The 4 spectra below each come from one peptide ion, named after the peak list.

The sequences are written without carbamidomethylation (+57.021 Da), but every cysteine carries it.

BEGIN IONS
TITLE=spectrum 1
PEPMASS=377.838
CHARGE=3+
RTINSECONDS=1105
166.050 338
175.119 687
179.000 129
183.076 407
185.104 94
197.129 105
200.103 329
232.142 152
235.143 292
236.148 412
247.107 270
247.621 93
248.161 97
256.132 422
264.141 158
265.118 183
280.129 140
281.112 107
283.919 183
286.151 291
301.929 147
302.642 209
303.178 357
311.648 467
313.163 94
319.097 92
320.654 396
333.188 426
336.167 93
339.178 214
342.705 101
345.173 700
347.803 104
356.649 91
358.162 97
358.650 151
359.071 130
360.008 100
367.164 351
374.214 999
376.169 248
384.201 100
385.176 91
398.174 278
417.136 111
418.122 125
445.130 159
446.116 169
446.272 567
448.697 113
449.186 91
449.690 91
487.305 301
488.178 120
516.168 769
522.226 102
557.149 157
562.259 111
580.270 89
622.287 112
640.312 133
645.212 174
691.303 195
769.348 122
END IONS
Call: AQYEEIAQR plus an aluminium ion in place of three protons (+23.958 Da), site not determined
Probability correct: 90%
Peak assignments:
  175.119 y1
  183.076 b2-NH3
  200.103 b2
  286.151 y2-NH3
  303.178 y2
  311.648 y5-H2O 2+
  320.654 y5 2+
  374.214 y3
  376.169 y6-H2O 2+
  385.176 y6 2+
  446.116 internal YEE[+23.9581]
  487.305 y4
  522.226 y8-NH3 2+
  622.287 y5-H2O
  640.312 y5
  645.212 b5
  769.348 y6

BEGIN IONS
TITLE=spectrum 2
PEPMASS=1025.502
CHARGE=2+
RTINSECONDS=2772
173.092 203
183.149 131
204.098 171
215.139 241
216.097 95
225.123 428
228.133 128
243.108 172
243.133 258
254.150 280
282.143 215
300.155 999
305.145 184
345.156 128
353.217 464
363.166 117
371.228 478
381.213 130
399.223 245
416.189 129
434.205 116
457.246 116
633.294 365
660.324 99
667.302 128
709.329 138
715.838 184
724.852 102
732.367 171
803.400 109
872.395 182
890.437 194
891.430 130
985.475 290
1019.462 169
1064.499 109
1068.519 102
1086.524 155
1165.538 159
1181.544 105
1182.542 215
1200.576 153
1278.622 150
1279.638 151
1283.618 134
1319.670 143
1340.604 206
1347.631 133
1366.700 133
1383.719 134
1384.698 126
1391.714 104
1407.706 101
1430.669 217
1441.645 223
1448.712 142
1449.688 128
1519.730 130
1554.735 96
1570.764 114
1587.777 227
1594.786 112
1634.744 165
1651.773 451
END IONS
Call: ELGVPIVM[+15.9949]HDYLTGGFTAN
Probability correct: 90%
Peak assignments:
  204.098 y2
  215.139 a2
  216.097 internal TGG
  225.123 b2-H2O
  243.133 b2
  254.150 internal GVP
  282.143 b3-H2O
  300.155 b3
  305.145 y3
  363.166 internal TGGF
  371.228 a4
  381.213 b4-H2O
  399.223 b4
  434.205 y4-H2O
  457.246 internal PIVM[+15.9949]
  667.302 y7
  709.329 internal PIVM[+15.9949]HD
  1441.645 y13
  1554.735 y14
  1587.777 y15-CH4SO
  1634.744 y15-NH3
  1651.773 y15

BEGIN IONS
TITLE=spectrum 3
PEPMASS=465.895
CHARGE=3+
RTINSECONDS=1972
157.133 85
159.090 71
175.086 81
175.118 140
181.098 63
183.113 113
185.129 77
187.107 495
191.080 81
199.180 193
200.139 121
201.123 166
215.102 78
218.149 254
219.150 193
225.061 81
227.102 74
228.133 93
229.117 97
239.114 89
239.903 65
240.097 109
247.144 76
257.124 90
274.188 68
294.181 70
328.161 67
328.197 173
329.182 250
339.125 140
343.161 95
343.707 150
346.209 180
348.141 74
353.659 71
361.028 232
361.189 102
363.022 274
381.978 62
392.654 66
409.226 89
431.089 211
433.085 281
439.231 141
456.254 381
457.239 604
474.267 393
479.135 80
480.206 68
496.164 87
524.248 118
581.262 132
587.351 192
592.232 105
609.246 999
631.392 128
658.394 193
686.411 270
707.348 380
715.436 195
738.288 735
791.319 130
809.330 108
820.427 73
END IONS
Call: LNDLEEALQQAK with an aluminium ion in place of three protons (+23.958 Da) (unlocalised)
Probability correct: 90%
Peak assignments:
  157.133 internal AL-CO
  185.129 internal AL
  200.139 a2
  201.123 y2-NH3
  218.149 y2
  228.133 b2
  229.117 internal DL
  257.124 internal QQ
  294.181 y5 2+
  328.161 internal QQA
  328.197 y3-H2O
  329.182 y3-NH3
  343.161 b3
  346.209 y3
  456.254 y4-H2O
  457.239 y4-NH3
  474.267 y4
  496.164 internal NDLE[+23.9581]
  587.351 y5
  609.246 b5
  658.394 y6
  738.288 b6
  791.319 b7-H2O
  809.330 b7

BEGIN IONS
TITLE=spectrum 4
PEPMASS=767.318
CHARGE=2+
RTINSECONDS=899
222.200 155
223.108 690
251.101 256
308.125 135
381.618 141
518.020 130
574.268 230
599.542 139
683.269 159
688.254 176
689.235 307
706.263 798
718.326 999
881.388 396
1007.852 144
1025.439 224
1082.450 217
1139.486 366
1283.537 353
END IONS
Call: SYGSGGGSYGSGGGGGGGR
Probability correct: 90%
Peak assignments:
  223.108 a2
  251.101 b2
  308.125 b3
  574.268 y8
  718.326 y10
  881.388 y11
  1025.439 y13
  1082.450 y14
  1139.486 y15
  1283.537 y17

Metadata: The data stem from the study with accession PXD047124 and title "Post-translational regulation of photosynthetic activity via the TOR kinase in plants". Sampled organism(s): Nicotiana benthamiana. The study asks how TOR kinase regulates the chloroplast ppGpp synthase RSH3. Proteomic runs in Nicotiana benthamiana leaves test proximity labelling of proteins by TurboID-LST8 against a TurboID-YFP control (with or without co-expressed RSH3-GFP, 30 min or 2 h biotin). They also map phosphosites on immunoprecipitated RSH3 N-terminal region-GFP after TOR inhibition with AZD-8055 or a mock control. Digestion: trypsin. The fragmentation method was HCD, and the measurements were made on Q Exactive.